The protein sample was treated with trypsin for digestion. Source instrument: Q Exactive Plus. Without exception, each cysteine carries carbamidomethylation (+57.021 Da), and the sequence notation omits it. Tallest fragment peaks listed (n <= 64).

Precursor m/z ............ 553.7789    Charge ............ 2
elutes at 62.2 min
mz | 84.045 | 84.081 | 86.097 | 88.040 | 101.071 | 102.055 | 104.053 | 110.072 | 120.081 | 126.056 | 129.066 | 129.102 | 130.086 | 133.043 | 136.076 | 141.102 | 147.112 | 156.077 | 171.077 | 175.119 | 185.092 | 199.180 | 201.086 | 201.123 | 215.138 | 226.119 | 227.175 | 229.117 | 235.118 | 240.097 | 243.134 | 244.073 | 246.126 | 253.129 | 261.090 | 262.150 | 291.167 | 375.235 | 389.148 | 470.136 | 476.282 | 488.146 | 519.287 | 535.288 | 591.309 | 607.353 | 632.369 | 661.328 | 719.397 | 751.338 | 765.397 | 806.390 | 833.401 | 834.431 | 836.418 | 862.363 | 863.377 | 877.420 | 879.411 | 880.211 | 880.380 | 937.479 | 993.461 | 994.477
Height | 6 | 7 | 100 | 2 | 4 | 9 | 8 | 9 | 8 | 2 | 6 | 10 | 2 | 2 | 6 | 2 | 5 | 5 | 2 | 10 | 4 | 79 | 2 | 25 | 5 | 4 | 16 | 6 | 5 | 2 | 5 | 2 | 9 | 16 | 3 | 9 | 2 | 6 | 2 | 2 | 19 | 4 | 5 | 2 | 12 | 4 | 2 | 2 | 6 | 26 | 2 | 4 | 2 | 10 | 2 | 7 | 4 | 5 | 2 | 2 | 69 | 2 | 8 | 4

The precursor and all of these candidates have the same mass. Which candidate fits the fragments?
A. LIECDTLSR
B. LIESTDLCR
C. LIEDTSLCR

Candidate A.

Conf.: 99%
Assigned peaks: 175.119 (y1), 262.150 (y2), 375.235 (y3), 476.282 (y4), 591.309 (y5), 751.338 (y6), 880.380 (y7), 993.461 (y8), 227.175 (b2), 862.363 (y7-H2O), 199.180 (a2), 201.123 (internal LS), 215.138 (internal TL), 243.134 (internal IE), 84.045 (immonium E-H2O), 86.097 (immonium L/I), 88.040 (immonium D), 102.055 (immonium E), 133.043 (immonium C(cam))